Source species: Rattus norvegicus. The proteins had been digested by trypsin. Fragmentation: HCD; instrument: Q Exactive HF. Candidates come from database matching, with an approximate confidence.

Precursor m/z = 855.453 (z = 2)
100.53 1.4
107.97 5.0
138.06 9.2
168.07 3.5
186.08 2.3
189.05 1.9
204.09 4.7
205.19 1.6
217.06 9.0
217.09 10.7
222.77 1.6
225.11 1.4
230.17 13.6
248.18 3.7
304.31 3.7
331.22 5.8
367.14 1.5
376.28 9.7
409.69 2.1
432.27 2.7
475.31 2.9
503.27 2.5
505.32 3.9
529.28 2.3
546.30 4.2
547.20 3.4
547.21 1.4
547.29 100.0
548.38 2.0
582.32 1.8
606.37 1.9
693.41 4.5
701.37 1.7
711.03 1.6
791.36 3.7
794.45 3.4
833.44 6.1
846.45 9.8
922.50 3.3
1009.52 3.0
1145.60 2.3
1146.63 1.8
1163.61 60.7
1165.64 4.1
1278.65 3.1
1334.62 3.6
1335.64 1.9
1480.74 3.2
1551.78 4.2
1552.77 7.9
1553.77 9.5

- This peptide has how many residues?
  Residue count: 13.

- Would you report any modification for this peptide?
  Yes, as follows: a TMT 6/10/11-plex tag on the N-terminus and a TMT 6/10/11-plex tag on K13.

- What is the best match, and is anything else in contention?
  [TMT6plex]-TTDPGSGATSTEK[TMT6plex]
Certainty: 0.99

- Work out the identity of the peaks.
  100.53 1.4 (?)
107.97 5.0 (?)
138.06 9.2 (?)
168.07 3.5 (?)
186.08 2.3 (?)
189.05 1.9 (?)
204.09 4.7 (?)
205.19 1.6 (?)
217.06 9.0 (?)
217.09 10.7 (?)
222.77 1.6 (?)
225.11 1.4 (?)
230.17 13.6 (whole tag)
248.18 3.7 (?)
304.31 3.7 (?)
331.22 5.8 (b1)
367.14 1.5 (?)
376.28 9.7 (y1)
409.69 2.1 (?)
432.27 2.7 (b2)
475.31 2.9 (?)
503.27 2.5 (?)
505.32 3.9 (y2)
529.28 2.3 (b3-H2O)
546.30 4.2 (?)
547.20 3.4 (?)
547.21 1.4 (?)
547.29 100.0 (b3)
548.38 2.0 (?)
582.32 1.8 (y10(2+))
606.37 1.9 (y3)
693.41 4.5 (y4)
701.37 1.7 (b5)
711.03 1.6 (?)
791.36 3.7 (?)
794.45 3.4 (y5)
833.44 6.1 (?)
846.45 9.8 (p-H2O(2+))
922.50 3.3 (y7)
1009.52 3.0 (y8)
1145.60 2.3 (y10-H2O)
1146.63 1.8 (?)
1163.61 60.7 (y10)
1165.64 4.1 (?)
1278.65 3.1 (y11)
1334.62 3.6 (b12)
1335.64 1.9 (?)
1480.74 3.2 (?)
1551.78 4.2 (?)
1552.77 7.9 (?)
1553.77 9.5 (?)